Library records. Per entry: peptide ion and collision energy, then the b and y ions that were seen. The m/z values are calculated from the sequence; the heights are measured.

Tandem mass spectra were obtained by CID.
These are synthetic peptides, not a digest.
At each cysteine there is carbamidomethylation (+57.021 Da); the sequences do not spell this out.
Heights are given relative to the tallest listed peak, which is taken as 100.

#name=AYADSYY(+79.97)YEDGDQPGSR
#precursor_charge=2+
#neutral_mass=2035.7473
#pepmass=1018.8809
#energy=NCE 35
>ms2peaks
306.145|4.0% <b3>
416.225|91.0% <y4>
421.172|9.0% <b4>
508.204|4.0% <b5>
544.284|39.0% <y5>
562.236|5.0% <y10^2+>
659.311|22.0% <y6>
671.267|22.0% <b6>
683.751|4.0% <y11^2+>
716.332|49.0% <y7>
765.283|7.0% <y12^2+>
808.799|11.0% <y13^2+>
831.359|58.0% <y8>
866.312|26.0% <y14^2+>
901.831|23.0% <y15^2+>
914.297|50.0% <b7>
960.402|59.0% <y9>
983.362|25.0% <y16^2+>
1077.360|17.0% <b8>
1123.465|100.0% <y10>
1206.403|38.0% <b9>
1321.430|24.0% <b10>
1366.495|65.0% <y11>
1378.451|5.0% <b11>
1493.478|36.0% <b12>
1529.558|19.0% <y12>
1616.590|29.0% <y13>
1621.537|73.0% <b13>
1731.617|9.0% <y14>
1775.611|2.0% <b15>
1802.654|1.0% <y15>
1862.643|4.0% <b16>

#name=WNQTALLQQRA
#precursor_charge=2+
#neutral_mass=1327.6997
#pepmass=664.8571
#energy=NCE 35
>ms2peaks
246.156|8.0% <y2>
301.130|13.6% <b2>
374.215|28.4% <y3>
429.188|12.5% <b3>
502.273|85.2% <y4>
514.796|28.4% <y9^2+>
530.236|13.6% <b4>
571.817|10.2% <y10^2+>
601.273|23.9% <b5>
615.357|100.0% <y5>
620.333|62.5% <b10^2+>
714.357|20.5% <b6>
728.441|68.2% <y6>
799.478|42.0% <y7>
827.441|25.0% <b7>
900.526|47.7% <y8>
955.500|14.8% <b8>
1028.585|47.7% <y9>
1083.558|9.1% <b9>
1142.628|4.5% <y10>

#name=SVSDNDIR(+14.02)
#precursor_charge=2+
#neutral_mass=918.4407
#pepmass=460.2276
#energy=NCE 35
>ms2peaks
187.108|22.0% <b2>
189.135|2.0% <y1>
274.140|2.0% <b3>
302.219|8.0% <y2>
367.177|12.0% <y6^2+>
389.167|1.0% <b4>
417.246|2.0% <y3>
531.289|3.0% <y4>
618.237|5.0% <b6>
646.315|5.0% <y5>
731.321|1.0% <b7>
733.348|100.0% <y6>